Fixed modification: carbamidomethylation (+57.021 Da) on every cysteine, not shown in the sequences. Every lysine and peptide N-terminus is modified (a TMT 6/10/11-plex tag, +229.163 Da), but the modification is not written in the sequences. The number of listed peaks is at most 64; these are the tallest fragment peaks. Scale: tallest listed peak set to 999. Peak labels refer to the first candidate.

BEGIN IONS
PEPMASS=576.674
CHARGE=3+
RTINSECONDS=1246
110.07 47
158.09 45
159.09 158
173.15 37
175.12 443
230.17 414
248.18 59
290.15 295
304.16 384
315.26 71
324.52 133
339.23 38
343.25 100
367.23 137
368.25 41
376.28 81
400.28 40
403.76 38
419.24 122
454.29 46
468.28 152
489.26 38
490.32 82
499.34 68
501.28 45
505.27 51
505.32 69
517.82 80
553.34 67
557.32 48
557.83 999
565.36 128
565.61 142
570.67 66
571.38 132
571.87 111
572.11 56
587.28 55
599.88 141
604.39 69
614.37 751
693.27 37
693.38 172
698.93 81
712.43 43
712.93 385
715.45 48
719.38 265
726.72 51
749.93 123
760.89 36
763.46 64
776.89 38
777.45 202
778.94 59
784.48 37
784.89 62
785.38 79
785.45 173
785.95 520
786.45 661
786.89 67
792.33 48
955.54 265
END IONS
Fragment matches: 175.12 y1 +R, 304.16 y2 +E, 587.28 y5 +GPE, 501.28 y7(2+) +GK, 557.83 y8(2+) +I, 693.38 y11(2+) +GVD, 343.25 b1 +L, 400.28 b2 +G, 499.34 b3 +V, 614.37 b4 +D, 784.48 b6 +IG, 571.38 b7(2+) +K, 599.88 b8(2+) +G, 712.93 b10(2+) +PE, 777.45 b11(2+) +E, 158.09 y1-NH3, 315.26 a1, 570.67 parent-H2O(3+), 230.17 intact tag
Call: LGVDIGKGPEER
Chance of being right: 99%
Mods: only the fixed ones | Bond coverage: 10 of 11 | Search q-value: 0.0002 | Order taken from the database: P9-E10

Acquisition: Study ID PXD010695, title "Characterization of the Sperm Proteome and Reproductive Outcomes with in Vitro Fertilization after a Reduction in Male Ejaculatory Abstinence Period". Species of origin: Homo sapiens. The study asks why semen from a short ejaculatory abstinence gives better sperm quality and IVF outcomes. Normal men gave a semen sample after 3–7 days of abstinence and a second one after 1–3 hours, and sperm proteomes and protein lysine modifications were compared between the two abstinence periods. Sample details: material: sperm from semen; clinical group: normal. Enzyme used for proteolysis: trypsin. The instrument was Orbitrap Fusion, and the fragmentation method was HCD.